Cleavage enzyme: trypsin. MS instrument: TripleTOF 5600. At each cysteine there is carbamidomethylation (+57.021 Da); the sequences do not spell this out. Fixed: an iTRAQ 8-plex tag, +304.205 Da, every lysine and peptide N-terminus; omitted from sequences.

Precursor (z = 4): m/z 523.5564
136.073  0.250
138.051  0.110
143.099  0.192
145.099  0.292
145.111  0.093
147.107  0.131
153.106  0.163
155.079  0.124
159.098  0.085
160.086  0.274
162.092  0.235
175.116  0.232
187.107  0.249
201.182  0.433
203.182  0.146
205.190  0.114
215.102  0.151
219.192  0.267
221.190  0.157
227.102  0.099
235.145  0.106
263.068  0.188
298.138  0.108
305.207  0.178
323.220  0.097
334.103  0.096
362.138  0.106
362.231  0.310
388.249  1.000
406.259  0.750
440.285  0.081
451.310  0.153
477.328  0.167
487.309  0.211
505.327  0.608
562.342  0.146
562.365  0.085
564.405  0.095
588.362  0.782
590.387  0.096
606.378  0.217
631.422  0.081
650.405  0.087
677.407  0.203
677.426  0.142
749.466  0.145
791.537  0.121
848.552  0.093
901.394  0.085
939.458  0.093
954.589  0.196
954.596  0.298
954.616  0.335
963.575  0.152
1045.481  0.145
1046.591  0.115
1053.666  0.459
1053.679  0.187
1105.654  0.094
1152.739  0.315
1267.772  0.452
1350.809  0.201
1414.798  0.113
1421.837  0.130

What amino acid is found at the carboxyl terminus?
That is arginine (R).

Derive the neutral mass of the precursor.
Multiplying (m/z − 1.00728) by 4 gives a neutral mass of 2090.196 Da.

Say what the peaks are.
175.116 y1, 791.537 y4, 954.596 y5, 1053.666 y6, 1152.739 y7, 1267.772 y8, 1414.798 y9, 406.259 b1, 505.327 b2, 606.378 b3, 677.407 b4, 939.458 b6, 590.387 y2-NH3, 1421.837 y10-CH4SO, 487.309 b2-H2O, 588.362 b3-H2O, 477.328 a2, 334.103 int(AM(+15.99)D), 362.138 int(M(+15.99)DV), 136.073 imm. Y

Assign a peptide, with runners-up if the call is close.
{"TVTAM(+15.99)DVVYALKR": "99%"}

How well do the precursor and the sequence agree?
By calculation the m/z is 523.5578, which means an error of -2.6 ppm.

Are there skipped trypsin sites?
The missed-cleavage count is 1, with no cut after K12.